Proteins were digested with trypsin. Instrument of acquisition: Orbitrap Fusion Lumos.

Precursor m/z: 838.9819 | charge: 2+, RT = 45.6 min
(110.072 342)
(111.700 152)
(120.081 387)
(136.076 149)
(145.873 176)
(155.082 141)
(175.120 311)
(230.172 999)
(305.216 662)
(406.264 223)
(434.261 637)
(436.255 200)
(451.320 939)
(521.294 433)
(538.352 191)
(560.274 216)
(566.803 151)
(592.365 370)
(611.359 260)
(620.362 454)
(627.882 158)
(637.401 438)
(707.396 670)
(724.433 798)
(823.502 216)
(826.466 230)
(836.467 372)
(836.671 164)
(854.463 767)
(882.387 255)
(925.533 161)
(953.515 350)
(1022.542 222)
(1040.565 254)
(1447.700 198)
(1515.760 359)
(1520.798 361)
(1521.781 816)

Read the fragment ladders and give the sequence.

Since the precursor at m/z 838.9819 has charge 2+, its neutral mass is 1675.949 Da.

y series (read from the C-terminus; start 19.018, water plus a proton):
y1 451.320: +432.302 = K(+304.21)
y2 637.401: +186.081 = W
y3 724.433: +87.032 = S
y4 823.502: +99.069 = V
Final y -> MH+: 853.45 = unidentified residues

b series, reading in from the N-terminus, initial value a proton (1.007):
b1 434.261: +433.254 = E with the terminal +304.21
b2 521.294: +87.033 = S
b3 620.362: +99.068 = V
b4 707.396: +87.034 = S
b5 854.463: +147.067 = F
b6 953.515: +99.052 = V
b7 1040.565: +87.050 = S
Last b ion to MH+ minus water: 618.38 = a gap that could be K(+304.21) + W

Match = (tmtpro)-ESVSFVSWK(tmtpro), mass (calc.) = 1675.943 Da.

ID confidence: 0.99
Ions assigned:
451.32  y1
637.40  y2
724.43  y3
823.50  y4
434.26  b1
521.29  b2
620.36  b3
707.40  b4
854.46  b5
953.52  b6
1040.57  b7
836.47  b5-H2O
1022.54  b7-H2O
406.26  a1
592.37  a3
826.47  a5
925.53  a6
120.08  immonium F
305.22  tag ion